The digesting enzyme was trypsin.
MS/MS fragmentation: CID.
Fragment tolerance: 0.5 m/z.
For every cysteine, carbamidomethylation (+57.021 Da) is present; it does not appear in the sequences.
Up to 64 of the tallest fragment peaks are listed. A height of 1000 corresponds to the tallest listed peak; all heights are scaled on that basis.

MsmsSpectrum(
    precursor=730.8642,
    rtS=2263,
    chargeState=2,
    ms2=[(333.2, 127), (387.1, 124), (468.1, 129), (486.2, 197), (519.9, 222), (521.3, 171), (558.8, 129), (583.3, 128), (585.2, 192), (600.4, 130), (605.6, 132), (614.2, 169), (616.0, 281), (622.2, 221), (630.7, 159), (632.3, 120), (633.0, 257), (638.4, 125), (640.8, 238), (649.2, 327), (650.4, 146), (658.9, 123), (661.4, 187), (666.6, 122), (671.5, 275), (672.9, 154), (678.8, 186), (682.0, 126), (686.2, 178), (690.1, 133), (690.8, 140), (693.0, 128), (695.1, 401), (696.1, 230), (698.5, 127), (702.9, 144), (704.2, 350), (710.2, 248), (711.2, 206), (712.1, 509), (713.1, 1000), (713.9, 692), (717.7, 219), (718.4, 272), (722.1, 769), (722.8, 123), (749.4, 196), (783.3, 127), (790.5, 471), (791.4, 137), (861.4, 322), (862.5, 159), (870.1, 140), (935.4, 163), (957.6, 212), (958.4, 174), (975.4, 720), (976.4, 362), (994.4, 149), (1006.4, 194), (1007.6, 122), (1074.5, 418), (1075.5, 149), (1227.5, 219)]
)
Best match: SLGEVNAENDVVSK
Confidence in the match: very high
Modifications: none | Elemental formula: C60H101N17O25 | Share of listed intensity explained: 31% | Backbone bonds with an ion: 7 of 13 | Order not shown by the fragments: S1-E4, N9-V11, S13-K14
Fragment assignments: y3 at 333.2 | b5-H2O at 468.1 | b5 at 486.2 | b6-NH3 at 583.3 | b6 at 600.4 | y6 at 661.4 | precursor-H2O++ at 722.1 | b8-NH3 at 783.3 | y7 at 790.5 | y7 isotope at 791.4 | y8 at 861.4 | y8 isotope at 862.5 | y9 at 975.4 | y9 isotope at 976.4 | y10 at 1074.5 | y10 isotope at 1075.5 | b12 at 1227.5